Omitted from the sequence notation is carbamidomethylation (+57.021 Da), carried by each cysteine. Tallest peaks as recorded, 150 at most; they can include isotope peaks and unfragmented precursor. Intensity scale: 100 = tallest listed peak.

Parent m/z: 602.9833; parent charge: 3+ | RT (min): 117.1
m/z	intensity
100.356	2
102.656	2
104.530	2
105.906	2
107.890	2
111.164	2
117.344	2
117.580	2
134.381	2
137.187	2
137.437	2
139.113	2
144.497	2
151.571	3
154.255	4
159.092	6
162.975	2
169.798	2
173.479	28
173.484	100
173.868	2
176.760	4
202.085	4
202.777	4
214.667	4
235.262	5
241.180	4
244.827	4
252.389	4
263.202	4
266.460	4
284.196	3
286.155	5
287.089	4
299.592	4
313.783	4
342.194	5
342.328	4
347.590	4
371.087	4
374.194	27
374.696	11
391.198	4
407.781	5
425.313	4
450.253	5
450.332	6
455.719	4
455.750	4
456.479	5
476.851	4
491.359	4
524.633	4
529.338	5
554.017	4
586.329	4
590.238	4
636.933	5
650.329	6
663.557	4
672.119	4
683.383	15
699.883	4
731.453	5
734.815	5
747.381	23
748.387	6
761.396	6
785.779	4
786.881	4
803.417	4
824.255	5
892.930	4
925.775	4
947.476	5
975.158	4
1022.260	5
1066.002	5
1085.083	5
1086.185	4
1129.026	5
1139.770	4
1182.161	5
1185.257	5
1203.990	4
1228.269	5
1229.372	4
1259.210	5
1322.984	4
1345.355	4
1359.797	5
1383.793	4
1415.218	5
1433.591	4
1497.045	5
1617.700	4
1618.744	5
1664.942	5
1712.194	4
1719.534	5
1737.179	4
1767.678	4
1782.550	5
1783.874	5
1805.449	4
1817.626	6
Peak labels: 650.329 y6, 747.381 y7, 374.194 y7^2+, 286.155 b2, 761.396 b6, 947.476 b7, 586.329 y6-CH4SO, 683.383 y7-CH4SO, 342.194 y7-CH4SO^2+, 159.092 immonium W, 374.696 y7^2+ 13C, 748.387 y7 13C
Suggested sequence: VWLQYAWIPGLAM[+15.9949]SR (confidence 0.90)
Modifications: oxidation on M13
Monoisotopic mass: 1805.9287 Da
Intensity explained: 19%
Bonds covered: 5 of 14
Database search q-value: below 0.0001
Species: Chlamydomonas reinhardtii

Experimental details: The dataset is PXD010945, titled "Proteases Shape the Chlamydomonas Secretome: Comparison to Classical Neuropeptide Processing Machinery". The specimen is from Chlamydomonas reinhardtii. Recorded for this sample: material: soluble secretome of mating gametes; extract: SDS-PAGE gel slice, tryptic digest. Protein digestion was performed with trypsin. Acquisition details: instrument Orbitrap Fusion, fragmentation HCD.